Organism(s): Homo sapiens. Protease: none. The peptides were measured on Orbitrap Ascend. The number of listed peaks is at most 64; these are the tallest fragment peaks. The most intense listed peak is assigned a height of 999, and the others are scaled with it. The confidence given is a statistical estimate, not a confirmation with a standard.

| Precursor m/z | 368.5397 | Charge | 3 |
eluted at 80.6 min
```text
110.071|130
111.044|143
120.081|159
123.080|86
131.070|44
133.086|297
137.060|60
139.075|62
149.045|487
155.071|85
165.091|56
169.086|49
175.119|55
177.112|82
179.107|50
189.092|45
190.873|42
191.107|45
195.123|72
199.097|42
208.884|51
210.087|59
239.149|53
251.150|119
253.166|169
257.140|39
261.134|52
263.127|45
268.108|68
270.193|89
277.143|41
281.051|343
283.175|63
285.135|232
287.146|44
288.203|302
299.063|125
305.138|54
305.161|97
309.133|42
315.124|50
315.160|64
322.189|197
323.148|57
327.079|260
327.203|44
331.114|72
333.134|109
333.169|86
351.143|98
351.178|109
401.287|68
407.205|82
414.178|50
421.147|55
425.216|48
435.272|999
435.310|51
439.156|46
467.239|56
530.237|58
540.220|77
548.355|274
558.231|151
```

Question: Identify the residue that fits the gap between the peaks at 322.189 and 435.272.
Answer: Peak-to-peak difference 113.083; matches leucine or isoleucine (L/I), residue mass 113.084.

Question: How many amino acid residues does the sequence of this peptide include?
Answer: 9 residues.

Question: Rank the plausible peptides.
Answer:
- IHSSMILRF: firm

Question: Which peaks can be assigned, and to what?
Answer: 110.071 -> H immonium; 120.081 -> F immonium; 251.150 -> b2; 305.161 -> y2-NH3; 322.189 -> y2; 407.205 -> b4-H2O; 425.216 -> b4; 435.272 -> y3; 548.355 -> y4